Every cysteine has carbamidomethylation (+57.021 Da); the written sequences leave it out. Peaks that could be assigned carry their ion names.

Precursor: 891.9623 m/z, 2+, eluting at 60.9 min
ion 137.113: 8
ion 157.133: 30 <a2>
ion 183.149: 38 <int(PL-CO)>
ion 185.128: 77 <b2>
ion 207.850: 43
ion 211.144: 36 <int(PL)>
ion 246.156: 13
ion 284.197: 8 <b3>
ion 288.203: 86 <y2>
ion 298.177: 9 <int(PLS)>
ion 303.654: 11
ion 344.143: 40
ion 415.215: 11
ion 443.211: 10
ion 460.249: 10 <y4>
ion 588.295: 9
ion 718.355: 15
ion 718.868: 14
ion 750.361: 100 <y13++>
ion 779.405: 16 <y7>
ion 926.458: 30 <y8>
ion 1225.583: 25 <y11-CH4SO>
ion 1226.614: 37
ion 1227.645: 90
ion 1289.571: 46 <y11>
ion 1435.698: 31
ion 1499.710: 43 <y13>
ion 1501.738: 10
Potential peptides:
1) ALVPLSEM[+15.9949]FGYVGDLR (confidence 90%)
Modifications: oxidation on M8; Molecular formula: C81H127N19O24S; Precursor error: +4.4 ppm; Matched intensity: 62%; Backbone bonds with an ion: 7 of 15; Source protein: Elongation factor G (fusA, A0A9R0NRC4); Taxon: Amycolatopsis mediterranei; Precursor neutral mass: 1781.910 Da

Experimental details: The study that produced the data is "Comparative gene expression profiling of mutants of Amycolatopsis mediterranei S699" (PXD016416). The sample was prepared from Amycolatopsis mediterranei S699. Conditions of this sample: material: cells. The peptides come from proteins digested with trypsin. For these measurements the instrument was Q Exactive.